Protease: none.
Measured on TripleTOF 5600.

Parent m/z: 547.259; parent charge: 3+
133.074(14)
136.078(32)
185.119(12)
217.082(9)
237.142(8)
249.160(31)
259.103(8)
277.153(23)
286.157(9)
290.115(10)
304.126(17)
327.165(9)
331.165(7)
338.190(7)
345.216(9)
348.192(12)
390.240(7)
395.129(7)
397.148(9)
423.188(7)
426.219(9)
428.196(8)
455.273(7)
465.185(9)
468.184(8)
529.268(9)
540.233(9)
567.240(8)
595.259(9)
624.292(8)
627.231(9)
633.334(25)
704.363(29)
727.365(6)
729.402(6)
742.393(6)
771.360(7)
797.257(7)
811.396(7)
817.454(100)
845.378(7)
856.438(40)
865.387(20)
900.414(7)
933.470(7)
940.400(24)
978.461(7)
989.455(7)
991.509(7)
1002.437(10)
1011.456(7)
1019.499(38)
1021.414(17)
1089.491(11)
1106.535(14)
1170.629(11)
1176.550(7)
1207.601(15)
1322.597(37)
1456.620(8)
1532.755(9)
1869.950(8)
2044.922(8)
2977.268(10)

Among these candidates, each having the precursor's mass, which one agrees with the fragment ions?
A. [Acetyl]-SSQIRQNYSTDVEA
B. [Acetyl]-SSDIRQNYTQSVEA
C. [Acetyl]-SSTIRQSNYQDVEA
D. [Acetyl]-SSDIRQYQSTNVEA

[Acetyl]-SSQIRQNYSTDVEA (A).

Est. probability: 0.99
Annotation:
217.082,b2
742.393,b6
856.438,b7
1019.499,b8
1106.535,b9
1207.601,b10
1322.597,b11
1089.491,b9-NH3
991.509,a8
136.078,imm Y